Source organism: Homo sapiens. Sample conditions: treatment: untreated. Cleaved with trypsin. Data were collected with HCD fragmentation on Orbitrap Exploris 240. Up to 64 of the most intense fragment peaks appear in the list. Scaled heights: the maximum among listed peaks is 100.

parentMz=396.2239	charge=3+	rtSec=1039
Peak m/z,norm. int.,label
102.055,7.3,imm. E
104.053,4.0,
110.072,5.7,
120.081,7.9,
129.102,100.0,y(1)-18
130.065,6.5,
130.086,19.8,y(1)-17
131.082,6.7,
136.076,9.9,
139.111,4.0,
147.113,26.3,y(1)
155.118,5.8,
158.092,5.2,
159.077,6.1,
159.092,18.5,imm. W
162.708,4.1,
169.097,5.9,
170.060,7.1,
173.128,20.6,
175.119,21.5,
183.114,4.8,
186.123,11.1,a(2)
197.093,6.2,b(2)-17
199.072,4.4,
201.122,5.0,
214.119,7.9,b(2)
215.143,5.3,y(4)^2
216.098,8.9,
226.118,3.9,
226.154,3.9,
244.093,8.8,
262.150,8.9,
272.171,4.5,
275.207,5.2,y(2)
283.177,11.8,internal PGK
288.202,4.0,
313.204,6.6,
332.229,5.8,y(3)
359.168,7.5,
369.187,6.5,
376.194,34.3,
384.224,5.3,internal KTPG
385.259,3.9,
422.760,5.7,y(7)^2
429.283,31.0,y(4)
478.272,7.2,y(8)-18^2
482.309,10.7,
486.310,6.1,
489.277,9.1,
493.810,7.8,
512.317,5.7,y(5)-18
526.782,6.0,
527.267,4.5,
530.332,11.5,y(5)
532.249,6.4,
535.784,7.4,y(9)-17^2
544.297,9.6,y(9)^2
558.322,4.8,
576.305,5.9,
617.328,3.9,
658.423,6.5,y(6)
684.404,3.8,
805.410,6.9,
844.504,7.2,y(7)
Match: VNEWKTPGKK
Probability: 99%
Modified residues: none
Calculated mass: 1185.6506 Da
From protein: Splicing factor 3B subunit 3 (SF3B3, Q15393)
Position in protein: 533-542
Species: Homo sapiens
Order not shown by the fragments: none